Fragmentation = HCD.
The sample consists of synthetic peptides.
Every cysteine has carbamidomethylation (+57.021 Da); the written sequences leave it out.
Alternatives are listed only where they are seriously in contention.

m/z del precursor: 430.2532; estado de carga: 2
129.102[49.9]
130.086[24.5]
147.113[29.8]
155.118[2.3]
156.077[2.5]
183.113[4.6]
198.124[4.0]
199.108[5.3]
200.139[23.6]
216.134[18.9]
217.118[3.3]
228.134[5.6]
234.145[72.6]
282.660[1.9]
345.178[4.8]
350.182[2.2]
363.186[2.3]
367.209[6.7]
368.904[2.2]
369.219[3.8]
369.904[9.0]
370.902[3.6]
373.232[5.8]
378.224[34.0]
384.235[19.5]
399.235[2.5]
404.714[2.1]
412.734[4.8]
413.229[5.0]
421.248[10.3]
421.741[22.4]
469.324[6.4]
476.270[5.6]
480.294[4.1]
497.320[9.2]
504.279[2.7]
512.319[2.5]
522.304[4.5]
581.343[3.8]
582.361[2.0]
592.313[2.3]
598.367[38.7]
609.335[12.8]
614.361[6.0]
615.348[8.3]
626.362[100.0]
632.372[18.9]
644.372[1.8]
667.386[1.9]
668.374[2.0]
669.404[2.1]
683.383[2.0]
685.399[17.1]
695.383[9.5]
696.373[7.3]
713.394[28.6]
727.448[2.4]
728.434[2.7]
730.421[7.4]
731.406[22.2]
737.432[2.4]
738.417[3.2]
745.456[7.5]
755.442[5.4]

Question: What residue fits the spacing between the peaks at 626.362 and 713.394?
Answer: Difference 87.032, in line with serine (S) (residue mass 87.032).

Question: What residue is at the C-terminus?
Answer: Lysine, symbol K.

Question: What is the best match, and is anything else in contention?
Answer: NLRLESK, very high, 99%

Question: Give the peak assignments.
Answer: 147.113 [y1], 234.145 [y2], 363.186 [y3], 476.270 [y4], 632.372 [y5], 745.456 [y6], 373.232 [y6^2+], 228.134 [b2], 384.235 [b3], 497.320 [b4], 626.362 [b5], 713.394 [b6], 129.102 [y1-18], 130.086 [y1-17], 216.134 [y2-18], 217.118 [y2-17], 345.178 [y3-18], 614.361 [y5-18], 615.348 [y5-17], 727.448 [y6-18], 728.434 [y6-17], 367.209 [b3-17], 480.294 [b4-17], 609.335 [b5-17], 695.383 [b6-18], 696.373 [b6-17], 200.139 [a2], 469.324 [a4], 598.367 [a5], 685.399 [a6], 421.248 [precursor-18^2+], 421.741 [precursor-17^2+], 399.235 [internal RLE], 512.319 [internal LRLE]

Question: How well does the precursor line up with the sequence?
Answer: Since the calculated m/z is 430.2534, the error works out to -0.5 ppm.

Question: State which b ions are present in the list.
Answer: b2, b3, b4, b5 and b6.

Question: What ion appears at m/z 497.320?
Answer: Peak at m/z 497.320, assigned b4: the first 4 residues (NLRL), charge 1+.